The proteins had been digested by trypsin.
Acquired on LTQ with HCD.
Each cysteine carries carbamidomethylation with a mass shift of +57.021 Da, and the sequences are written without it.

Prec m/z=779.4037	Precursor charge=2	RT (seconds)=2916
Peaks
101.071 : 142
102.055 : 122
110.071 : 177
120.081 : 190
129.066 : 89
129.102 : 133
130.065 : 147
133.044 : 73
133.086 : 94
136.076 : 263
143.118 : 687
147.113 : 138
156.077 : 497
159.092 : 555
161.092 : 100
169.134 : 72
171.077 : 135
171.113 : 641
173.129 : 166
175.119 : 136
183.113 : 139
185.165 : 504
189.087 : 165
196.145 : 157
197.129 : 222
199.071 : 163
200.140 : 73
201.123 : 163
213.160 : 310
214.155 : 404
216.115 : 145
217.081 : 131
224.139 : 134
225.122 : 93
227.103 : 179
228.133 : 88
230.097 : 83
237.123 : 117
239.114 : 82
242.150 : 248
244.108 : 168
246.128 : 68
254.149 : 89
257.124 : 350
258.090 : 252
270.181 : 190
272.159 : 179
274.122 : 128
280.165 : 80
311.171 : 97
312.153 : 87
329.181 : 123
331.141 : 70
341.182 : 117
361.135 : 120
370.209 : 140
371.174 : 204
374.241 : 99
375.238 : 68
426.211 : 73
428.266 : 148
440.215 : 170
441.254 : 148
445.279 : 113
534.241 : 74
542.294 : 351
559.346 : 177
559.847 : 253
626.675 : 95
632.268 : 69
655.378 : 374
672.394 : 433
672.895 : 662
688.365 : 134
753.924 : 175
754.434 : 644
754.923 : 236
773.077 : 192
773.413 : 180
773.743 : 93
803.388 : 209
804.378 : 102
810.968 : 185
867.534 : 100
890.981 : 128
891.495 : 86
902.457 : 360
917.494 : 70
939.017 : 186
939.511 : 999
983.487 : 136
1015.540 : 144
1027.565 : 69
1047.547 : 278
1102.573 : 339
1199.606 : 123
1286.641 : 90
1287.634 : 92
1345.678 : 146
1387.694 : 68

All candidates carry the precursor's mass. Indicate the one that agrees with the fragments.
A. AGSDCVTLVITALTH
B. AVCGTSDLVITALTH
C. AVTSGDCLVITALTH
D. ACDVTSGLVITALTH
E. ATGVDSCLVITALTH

Answer: C
In terms of matched b and y ions, the counts are 9 for A, 11 for B, 14 for C, 8 for D and 10 for E.

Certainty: 99%
Assignments: 143.118 is a2, 754.434 is y7, 171.113 is b2, 156.077 is y1, 655.378 is y6, 542.294 is y5, 257.124 is y2, 272.159 is b3, 110.071 is immonium H, 441.254 is y4, 370.209 is y3, 1199.606 is y11, 361.135 is TSGD internal, 341.182 is b4-H2O, 867.534 is y8, 1287.634 is y12 isotope, 1286.641 is y12, 254.149 is b3-H2O, 239.114 is y2-H2O, 133.044 is immonium C(cam), 1027.565 is y9, 1387.694 is y13